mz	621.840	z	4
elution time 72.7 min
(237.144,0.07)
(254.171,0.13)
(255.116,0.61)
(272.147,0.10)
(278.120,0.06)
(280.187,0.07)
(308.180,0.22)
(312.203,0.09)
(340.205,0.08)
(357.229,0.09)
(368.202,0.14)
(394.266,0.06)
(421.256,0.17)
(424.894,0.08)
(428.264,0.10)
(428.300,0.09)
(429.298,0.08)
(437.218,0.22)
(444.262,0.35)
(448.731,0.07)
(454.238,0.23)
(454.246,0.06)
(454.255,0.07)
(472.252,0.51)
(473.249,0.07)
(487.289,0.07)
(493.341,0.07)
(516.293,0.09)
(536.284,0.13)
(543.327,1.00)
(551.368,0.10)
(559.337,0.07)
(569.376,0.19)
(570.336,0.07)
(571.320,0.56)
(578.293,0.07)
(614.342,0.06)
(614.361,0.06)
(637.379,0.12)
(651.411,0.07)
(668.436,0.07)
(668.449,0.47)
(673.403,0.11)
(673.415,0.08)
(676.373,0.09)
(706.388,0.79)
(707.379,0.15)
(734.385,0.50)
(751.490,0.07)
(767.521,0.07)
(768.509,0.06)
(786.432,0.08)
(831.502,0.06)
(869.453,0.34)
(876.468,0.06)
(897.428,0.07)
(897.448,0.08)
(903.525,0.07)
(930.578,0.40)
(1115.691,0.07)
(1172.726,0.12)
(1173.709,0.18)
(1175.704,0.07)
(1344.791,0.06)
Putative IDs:
#1 DRISVYYNEATGGKYVPRAILV - secure, 99%
PTMs: none; Molecular formula: C113H178N30O33; Matched intensity: 53%; Cleavages seen: 11 of 21; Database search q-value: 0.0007
Matched peaks: a(3) 357.229, b(4)-H2O 454.238, b(4) 472.252, YVPR internal 516.293, a(5) 543.327, PRAIL internal 551.368, b(5) 571.320, y(12)++ 637.379, y(6)-NH3 651.411, y(6) 668.449, a(6) 706.388, b(6) 734.385, y(7) 767.521, a(7) 869.453, b(7) 897.448, y(8) 930.578, y(10) 1115.691, y(11) 1172.726, y(13) 1344.791

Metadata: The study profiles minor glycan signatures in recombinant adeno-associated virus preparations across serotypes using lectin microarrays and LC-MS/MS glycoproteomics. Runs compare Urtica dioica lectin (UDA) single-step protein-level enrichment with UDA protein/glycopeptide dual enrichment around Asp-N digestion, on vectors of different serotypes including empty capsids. Conditions of this sample: organism: adeno-associated virus (recombinant vector); strain: AAV serotype 5; material: purified recombinant AAV vector preparation. Proteolysis: Asp-N. Mass spectrometer: timsTOF fleX MALDI-2.